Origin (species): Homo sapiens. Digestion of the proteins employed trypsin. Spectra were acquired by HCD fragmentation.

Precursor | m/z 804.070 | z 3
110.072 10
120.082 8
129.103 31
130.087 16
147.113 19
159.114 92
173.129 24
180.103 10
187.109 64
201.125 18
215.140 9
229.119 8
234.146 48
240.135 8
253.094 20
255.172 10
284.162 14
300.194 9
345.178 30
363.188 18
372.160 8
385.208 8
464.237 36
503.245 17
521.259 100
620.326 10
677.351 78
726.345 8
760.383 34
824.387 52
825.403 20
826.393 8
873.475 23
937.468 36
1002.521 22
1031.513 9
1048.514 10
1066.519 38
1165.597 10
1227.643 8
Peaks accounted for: [(147.113, "y1"), (234.146, "y2"), (363.188, "y3"), (464.237, "y4"), (521.259, "y5"), (620.326, "y6"), (677.351, "y7"), (824.387, "y8"), (937.468, "y9"), (1066.519, "y10"), (1165.597, "y11"), (187.109, "b2"), (300.194, "b3"), (1031.513, "b11"), (129.103, "y1-H2O"), (130.087, "y1-NH3"), (345.178, "y3-H2O"), (503.245, "y5-H2O"), (760.383, "y8-CH4SO"), (873.475, "y9-CH4SO"), (1002.521, "y10-CH4SO"), (1048.514, "y10-H2O"), (726.345, "b8-H2O"), (826.393, "b9-NH3"), (159.114, "a2"), (173.129, "internal-VT-CO"), (201.125, "internal-VT"), (215.140, "internal-LT"), (229.119, "internal-VE")]
Rank 1: SVLGSENGVTSLTVELM(ox)GVGTESK (strong, 90%)
Chemical formula: C100H172N26O40S
Share of listed intensity explained: 88%
Cleavages seen: 14 of 23
Protein: Centrosomal protein of 76 kDa (CEP76, Q8TAP6)
Location: 217-240
Protein's organism: Homo sapiens
Observed mass: 2409.188 Da
Stretches of unproven order: S1-V2, G4-S11, L12-T13